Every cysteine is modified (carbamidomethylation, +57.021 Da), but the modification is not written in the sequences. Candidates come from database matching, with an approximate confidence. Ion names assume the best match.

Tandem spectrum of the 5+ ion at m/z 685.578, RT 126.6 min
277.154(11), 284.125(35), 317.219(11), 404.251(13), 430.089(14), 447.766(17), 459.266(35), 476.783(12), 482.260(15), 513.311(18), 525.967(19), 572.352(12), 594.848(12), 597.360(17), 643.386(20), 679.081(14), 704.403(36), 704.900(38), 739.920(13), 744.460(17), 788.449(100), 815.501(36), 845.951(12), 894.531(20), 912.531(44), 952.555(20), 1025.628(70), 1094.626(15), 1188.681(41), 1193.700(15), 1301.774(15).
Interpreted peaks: y3 = 317.219, y4 = 404.251, y8 = 744.460, y9 = 815.501, y10 = 952.555, y10++ = 476.783, y12 = 1094.626, y13 = 1193.700, y13++ = 597.360, y15++ = 704.403, y16++ = 739.920, y17++ = 788.449, y17+++ = 525.967, y18++ = 845.951, b8 = 912.531, b9 = 1025.628, b9++ = 513.311, b10 = 1188.681, b10++ = 594.848, b11 = 1301.774, b8-H2O = 894.531, b8-H2O++ = 447.766, internal-LY = 277.154, internal-DPA = 284.125, internal-LMTL = 459.266, internal-PADVV = 482.260, y15++ isotope = 704.900
ID: VTLRPLMTLYLTETTDPADVVAAHAGGIISAVK
Assignment confidence: very likely, 90%
PTMs: none | Formula: C153H255N39O47S | Calculated mass: 3422.8483 Da | Bonds covered: 15 of 32 | Measured neutral mass: 3422.854 Da | Order not shown by the fragments: V1-T8, T12-T15, D19-V20, G26-I29, A31-K33

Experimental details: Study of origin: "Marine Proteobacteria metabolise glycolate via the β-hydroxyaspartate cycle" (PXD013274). The sample material stems from Paracoccus denitrificans PD1222. Recorded for this sample: strain: PD1222; material: cells; time: mid-exponential phase; extract: SDS lysate, tryptic peptides (SP3). Digestion was done with trypsin. The experiment used Q Exactive as its mass spectrometer.